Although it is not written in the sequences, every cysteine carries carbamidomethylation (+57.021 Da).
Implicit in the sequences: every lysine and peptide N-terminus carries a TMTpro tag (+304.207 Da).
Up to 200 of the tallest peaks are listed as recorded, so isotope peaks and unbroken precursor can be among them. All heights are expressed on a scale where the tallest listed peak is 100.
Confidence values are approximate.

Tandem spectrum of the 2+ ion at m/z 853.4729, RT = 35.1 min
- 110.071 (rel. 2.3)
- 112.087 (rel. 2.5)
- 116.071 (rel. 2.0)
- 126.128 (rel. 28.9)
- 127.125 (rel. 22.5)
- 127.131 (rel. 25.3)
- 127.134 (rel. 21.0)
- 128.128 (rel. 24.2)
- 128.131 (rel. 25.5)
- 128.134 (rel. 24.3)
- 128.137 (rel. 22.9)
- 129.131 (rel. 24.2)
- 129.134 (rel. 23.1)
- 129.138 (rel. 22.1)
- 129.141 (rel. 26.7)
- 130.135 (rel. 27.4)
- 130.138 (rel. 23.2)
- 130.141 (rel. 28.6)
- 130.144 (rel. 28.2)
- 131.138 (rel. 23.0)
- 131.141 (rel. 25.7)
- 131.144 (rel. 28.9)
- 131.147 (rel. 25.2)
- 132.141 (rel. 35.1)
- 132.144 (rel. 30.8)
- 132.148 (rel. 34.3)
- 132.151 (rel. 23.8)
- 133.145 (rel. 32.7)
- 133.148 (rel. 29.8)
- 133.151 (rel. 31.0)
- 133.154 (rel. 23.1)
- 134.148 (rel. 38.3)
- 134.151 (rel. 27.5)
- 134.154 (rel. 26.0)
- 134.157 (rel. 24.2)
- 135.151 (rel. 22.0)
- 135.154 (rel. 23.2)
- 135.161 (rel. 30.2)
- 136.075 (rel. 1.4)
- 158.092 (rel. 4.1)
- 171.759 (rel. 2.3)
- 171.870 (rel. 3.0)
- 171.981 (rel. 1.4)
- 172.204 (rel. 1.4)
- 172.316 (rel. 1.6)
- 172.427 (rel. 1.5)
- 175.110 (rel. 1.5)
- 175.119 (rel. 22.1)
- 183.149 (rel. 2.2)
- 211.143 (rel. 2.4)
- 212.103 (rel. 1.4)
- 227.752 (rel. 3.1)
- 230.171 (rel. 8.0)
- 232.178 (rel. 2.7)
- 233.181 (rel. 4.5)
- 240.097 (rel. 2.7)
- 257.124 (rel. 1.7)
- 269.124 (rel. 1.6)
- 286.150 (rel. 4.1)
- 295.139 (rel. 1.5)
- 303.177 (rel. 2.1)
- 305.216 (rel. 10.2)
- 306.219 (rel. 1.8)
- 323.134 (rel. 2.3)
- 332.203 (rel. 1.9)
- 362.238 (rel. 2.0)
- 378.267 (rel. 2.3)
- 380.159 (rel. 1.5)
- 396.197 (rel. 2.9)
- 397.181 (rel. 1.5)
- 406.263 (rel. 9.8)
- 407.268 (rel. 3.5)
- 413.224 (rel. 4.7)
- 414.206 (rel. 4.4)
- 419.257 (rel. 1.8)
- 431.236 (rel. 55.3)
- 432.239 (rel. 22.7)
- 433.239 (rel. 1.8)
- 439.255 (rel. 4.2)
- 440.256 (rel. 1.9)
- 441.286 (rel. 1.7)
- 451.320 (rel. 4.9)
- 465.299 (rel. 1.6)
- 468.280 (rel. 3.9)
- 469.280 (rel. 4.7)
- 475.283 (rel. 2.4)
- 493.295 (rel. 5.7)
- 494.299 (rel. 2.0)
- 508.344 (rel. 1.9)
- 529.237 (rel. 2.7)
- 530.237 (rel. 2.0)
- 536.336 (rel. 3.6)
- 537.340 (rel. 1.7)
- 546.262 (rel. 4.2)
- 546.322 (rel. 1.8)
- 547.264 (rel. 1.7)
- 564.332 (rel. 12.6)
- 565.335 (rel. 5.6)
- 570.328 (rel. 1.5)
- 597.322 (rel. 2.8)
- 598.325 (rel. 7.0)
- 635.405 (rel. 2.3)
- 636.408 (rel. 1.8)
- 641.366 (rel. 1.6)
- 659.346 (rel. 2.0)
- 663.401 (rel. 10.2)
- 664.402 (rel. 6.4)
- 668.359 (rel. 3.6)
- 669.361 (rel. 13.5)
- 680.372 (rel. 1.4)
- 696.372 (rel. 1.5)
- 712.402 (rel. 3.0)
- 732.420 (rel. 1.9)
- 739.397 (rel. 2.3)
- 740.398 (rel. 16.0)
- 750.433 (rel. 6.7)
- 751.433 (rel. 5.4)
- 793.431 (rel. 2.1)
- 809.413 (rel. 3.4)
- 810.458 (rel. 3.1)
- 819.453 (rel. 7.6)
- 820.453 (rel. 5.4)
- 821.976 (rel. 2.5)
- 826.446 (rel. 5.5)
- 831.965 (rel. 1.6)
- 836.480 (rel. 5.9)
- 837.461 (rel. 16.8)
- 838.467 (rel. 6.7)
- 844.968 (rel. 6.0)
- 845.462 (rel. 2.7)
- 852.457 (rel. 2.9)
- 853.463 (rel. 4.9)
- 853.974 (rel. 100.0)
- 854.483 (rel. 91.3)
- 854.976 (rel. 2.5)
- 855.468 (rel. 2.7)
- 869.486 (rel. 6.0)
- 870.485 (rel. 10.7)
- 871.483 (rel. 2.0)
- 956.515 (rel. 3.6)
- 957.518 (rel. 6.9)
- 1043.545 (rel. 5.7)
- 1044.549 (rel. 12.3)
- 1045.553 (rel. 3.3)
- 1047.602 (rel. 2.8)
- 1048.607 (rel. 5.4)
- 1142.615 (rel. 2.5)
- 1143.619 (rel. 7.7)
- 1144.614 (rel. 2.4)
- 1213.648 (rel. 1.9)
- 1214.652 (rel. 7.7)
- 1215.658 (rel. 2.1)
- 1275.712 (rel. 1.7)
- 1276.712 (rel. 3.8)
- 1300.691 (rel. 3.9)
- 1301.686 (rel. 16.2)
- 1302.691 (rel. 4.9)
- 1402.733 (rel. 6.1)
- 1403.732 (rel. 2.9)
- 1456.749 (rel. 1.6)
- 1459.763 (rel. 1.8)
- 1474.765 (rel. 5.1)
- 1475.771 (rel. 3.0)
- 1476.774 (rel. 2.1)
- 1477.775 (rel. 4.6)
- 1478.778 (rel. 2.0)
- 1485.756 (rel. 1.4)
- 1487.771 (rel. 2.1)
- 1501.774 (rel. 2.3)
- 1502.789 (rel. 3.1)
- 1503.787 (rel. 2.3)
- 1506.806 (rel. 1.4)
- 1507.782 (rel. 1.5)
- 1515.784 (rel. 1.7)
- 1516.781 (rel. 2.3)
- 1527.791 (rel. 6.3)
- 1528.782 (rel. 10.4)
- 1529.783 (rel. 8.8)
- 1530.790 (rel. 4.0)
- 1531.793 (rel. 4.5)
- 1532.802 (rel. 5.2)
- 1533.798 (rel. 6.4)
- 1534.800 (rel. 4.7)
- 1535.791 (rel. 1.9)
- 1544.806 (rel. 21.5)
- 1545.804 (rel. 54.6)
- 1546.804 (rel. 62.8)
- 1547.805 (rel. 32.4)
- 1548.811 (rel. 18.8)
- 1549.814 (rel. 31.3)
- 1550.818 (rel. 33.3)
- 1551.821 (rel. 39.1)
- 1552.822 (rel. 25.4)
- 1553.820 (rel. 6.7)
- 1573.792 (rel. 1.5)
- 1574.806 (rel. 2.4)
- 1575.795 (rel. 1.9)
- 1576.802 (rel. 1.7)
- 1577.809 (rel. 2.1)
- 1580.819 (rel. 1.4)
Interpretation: TSAVSSPLLDQQR
Match confidence: secure
Theoretical neutral mass: 1704.9331 Da | Error: -1.1 ppm | Explained intensity: 59% | Protein match: Zinc finger CCCH domain-containing protein 13 (ZC3H13, Q5T200) | Residues: 237-249 | Observed mass: 1704.931 Da | Order taken from the database: P7-L8
Identified fragments: 175.12: y1; 303.18: y2; 431.24: y3; 546.26: y4; 659.35: y5; 869.49: y7; 956.52: y8; 1043.55: y9; 1142.62: y10; 1213.65: y11; 1300.69: y12; 406.26: b1; 493.30: b2; 564.33: b3; 663.40: b4; 750.43: b5; 837.46: b6; 1047.60: b8; 1275.71: b10; 158.09: y1-NH3; 286.15: y2-NH3; 413.22: y3-H2O; 414.21: y3-NH3; 529.24: y4-NH3; 598.33: y11-H2O(2+); 475.28: b2-H2O; 546.32: b3-H2O; 732.42: b5-H2O; 819.45: b6-H2O; 378.27: a1; 465.30: a2; 536.34: a3; 635.41: a4; 844.97: precursor-NH3(2+); 439.26: internal-PLLD; 112.09: immonium R-NH3; 305.22: cleaved tag; 126.13: reporter; 127.13: reporter; 127.13: reporter; 127.13: reporter; 128.13: reporter; 128.13: reporter; 128.13: reporter; 128.14: reporter; 129.13: reporter; 129.13: reporter; 129.14: reporter; 129.14: reporter; 130.14: reporter; 130.14: reporter; 130.14: reporter; 130.14: reporter; 131.14: reporter; 131.14: reporter; 131.14: reporter; 131.15: reporter; 132.14: reporter; 132.14: reporter; 132.15: reporter; 132.15: reporter; 133.15: reporter; 133.15: reporter; 133.15: reporter; 133.15: reporter; 134.15: reporter; 134.15: reporter; 134.15: reporter; 134.16: reporter; 135.15: reporter; 135.15: reporter; 135.16: reporter; 306.22: cleaved tag 13C; 407.27: b1 13C; 432.24: y3 13C; 433.24: y3 13C2; 440.26: internal-PLLD 13C; 494.30: b2 13C; 537.34: a3 13C; 547.26: y4 13C; 565.34: b3 13C; 636.41: a4 13C; 664.40: b4 13C; 751.43: b5 13C; 820.45: b6-H2O 13C; 838.47: b6 13C; 845.46: precursor-NH3(2+) 13C

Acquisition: The sample was obtained from Homo sapiens. Sample conditions: material: cells. Digestion of the proteins employed trypsin. Fragmented using HCD.